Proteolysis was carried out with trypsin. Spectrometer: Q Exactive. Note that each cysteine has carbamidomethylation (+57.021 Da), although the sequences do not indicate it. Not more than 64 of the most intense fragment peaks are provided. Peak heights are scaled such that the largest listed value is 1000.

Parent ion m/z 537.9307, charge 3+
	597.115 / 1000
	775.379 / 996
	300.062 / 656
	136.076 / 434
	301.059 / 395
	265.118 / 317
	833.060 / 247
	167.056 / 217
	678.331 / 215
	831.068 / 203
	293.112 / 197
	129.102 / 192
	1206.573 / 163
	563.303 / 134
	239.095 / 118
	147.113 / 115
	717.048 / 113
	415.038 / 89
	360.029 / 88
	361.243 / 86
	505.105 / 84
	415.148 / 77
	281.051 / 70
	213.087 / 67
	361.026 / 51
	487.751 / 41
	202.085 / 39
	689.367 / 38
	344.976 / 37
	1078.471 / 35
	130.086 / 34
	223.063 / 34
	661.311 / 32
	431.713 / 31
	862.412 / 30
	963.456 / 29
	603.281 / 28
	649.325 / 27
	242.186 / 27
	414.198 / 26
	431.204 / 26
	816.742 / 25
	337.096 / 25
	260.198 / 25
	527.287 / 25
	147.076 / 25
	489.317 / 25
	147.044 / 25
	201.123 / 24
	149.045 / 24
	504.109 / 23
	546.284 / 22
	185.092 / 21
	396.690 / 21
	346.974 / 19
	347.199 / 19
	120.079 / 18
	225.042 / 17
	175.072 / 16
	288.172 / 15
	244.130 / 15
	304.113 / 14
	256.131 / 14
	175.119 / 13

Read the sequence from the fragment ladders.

Converting the precursor at m/z 537.9307 (3+) to neutral mass gives 1610.770 Da.

Series: y; read from: C-terminus; start: water plus a proton (19.018):
y1 147.113: +128.095 = K
y2 260.198: +113.085 = L/I
y3 361.243: +101.045 = T
y5 563.303: +202.060 = a gap consistent with A + M, or D + S
y6 678.331: +115.028 = D
y7 775.379: +97.048 = P
y8 862.412: +87.033 = S
y9 963.456: +101.044 = T
y10 1078.471: +115.015 = D
y11 1206.573: +128.102 = K
Intact peptide (MH+) less the final y ion: 405.20 = a gap (residues unknown)

The b ions, taken from the N-terminus, build up from a proton (1.007):
b2 293.112: +292.105 = a gap consistent with E + Y
b? 649.325: +356.213 = a gap (residues unknown)

Between the cleavages of b 293.112 and y 1206.573, by the precursor mass: 113.10 = L/I

Sequence with mass gaps: [292.105 Da]LKDTSPD[202.060 Da]TLK. I and L are not distinguished.

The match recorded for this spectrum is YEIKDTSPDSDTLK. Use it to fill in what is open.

Gap 292.105 -> YE (292.106)
Gap 202.060 -> SD (202.059)
Whole peptide: calculated 1610.768 Da, measured 1610.770.

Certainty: confident, 99%
Identified fragments: 147.113 is y1; 260.198 is y2; 361.243 is y3; 563.303 is y5; 678.331 is y6; 775.379 is y7; 862.412 is y8; 431.713 is y8²⁺; 963.456 is y9; 1078.471 is y10; 1206.573 is y11; 293.112 is b2; 649.325 is b5; 129.102 is y1-H2O; 130.086 is y1-NH3; 242.186 is y2-H2O; 546.284 is y5-NH3; 661.311 is y6-NH3; 265.118 is a2; 304.113 is internal DTS; 415.148 is internal PDSD; 136.076 is Y immonium